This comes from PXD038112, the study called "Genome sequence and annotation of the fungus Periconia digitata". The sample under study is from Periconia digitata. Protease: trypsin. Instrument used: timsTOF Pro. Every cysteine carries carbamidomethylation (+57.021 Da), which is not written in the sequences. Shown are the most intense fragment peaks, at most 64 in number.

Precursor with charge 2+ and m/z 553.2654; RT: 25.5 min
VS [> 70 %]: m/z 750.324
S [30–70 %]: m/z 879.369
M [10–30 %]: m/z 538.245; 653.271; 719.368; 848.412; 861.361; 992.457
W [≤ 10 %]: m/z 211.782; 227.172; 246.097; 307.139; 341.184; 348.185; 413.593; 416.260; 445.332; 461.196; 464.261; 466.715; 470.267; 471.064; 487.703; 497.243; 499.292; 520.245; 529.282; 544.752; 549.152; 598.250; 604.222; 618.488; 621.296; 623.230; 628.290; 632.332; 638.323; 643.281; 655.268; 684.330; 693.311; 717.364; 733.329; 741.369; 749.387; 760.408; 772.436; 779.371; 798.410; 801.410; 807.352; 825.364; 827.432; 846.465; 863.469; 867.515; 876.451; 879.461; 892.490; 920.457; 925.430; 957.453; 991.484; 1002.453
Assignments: 227.172 [b2], 520.245 [y4-18], 538.245 [y4], 544.752 [p-17(2+)], 604.222 [internal PDEFD], 653.271 [y5], 750.324 [y6], 861.361 [y7-18], 879.369 [y7], 992.457 [y8]
Candidates:
- LLEPDEFDK, very high
PTMs: none | Elemental formula: C50H76N10O18 | Theoretical neutral mass: 1104.5339 Da | Mass error: -16.0 ppm | Matched intensity: 49% | Bonds covered: 5 of 8 | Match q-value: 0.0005 | Protein: Wbp11/ELF5/Saf1 N-terminal domain-containing protein (PDIGIT_LOCUS1141, A0A9W4U164) | Location: 253-261 | Organism: Periconia digitata | Precursor neutral mass: 1104.516 Da